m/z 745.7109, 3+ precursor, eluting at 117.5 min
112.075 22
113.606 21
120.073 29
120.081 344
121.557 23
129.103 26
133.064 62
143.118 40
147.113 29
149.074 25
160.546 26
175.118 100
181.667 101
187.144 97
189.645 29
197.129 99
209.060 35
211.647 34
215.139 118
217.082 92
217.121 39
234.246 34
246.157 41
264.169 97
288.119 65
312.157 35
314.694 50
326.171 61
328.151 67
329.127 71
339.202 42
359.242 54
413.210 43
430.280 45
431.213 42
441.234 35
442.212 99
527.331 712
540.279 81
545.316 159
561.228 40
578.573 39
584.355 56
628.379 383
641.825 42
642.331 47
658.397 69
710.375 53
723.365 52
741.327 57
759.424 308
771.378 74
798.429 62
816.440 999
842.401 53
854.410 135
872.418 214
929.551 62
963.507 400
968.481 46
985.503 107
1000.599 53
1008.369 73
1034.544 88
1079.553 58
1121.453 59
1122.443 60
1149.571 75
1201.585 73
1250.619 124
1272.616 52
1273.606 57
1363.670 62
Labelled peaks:
mz,ion
175.118,y(1) +R
246.157,y(2) +A
359.242,y(3) +L
430.280,y(4) +A
527.331,y(5) +P
264.169,y(5)++
628.379,y(6) +T
314.694,y(6)++
759.424,y(7) +M
816.440,y(8) +G
963.507,y(9) +F
1034.544,y(10) +A
1149.571,y(11) +D
1250.619,y(12) +T
215.139,b(2) +LT
431.213,b(4) +ES
872.418,b(8)
985.503,b(9) +I
1201.585,b(11) +TD
1272.616,b(12) +A
798.429,y(8)-H2O
197.129,b(2)-H2O
326.171,b(3)-H2O
413.210,b(4)-H2O
741.327,b(7)-H2O
854.410,b(8)-H2O
187.144,a(2)
217.082,internal ES
288.119,internal TDA
329.127,internal PAC[Carbamidomethyl]
442.212,internal PAC[Carbamidomethyl]L
120.081,imm(F)
Putative peptide: LTESPAC[Carbamidomethyl]LITDAFGMTPALAR
P(correct): 99%
Chemical formula: C97H159N25O31S2 | Mass error: +1.5 ppm | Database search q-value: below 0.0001 | Protein's organism: Mycobacterium tuberculosis | Neutral mass: 2234.111 Da
Probable co-eluting peptide: M[Oxidation]SDPDM[Oxidation]IEGIIAAVTIPVMAK/3 at m/z 745.38, with y(1) 147.113, y(5) 545.316, y(6) 658.397, y(9) 929.551, b(9) 1008.369, b(10) 1121.453

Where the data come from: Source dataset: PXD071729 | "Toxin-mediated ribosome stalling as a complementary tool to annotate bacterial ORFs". Species of origin: Mycobacterium tuberculosis H37Rv. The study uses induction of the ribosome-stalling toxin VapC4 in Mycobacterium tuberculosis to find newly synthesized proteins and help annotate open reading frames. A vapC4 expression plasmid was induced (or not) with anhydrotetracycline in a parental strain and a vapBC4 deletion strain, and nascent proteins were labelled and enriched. Digested with trypsin. Data were collected on Orbitrap Eclipse.